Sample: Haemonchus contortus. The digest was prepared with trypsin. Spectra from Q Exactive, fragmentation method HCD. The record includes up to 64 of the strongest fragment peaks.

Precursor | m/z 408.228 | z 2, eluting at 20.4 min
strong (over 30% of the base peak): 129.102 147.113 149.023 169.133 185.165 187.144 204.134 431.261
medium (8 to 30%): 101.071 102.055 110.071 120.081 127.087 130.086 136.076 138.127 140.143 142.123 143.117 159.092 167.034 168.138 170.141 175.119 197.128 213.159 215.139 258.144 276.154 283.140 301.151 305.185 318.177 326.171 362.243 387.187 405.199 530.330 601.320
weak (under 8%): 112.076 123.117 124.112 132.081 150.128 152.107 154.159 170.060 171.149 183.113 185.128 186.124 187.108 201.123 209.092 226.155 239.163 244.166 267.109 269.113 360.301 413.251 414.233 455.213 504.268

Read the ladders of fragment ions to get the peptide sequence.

With a charge of 2+, the precursor at m/z 408.228 amounts to 814.441 Da as a neutral molecule.

y-ion ladder, read starting at the C-terminus, from H2O plus a proton (19.018):
y1 147.113: +128.095 = K
y2 276.154: +129.041 = E
y3 405.199: +129.045 = E
y4 504.268: +99.069 = V
y5 601.320: +97.052 = P
Beyond the last y ion, up to the whole peptide (MH+): 214.13 = possibly L/I + T

From these steps alone: [214.13]PVEEK.

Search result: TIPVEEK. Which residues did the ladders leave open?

TI accounts for the 214.13 gap (calc. 214.132).
Total: 814.444 Da calculated, 814.441 Da from the precursor.

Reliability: confident
Assigned peaks: 102.06 is imm E | 129.10 is y1-H2O | 130.09 is y1-NH3 | 147.11 is y1 | 187.14 is a2 | 197.13 is b2-H2O | 215.14 is b2 | 258.14 is y2-H2O | 276.15 is y2 | 326.17 is int(PVE) | 387.19 is y3-H2O | 405.20 is y3 | 455.21 is int(PVEE) | 504.27 is y4 | 601.32 is y5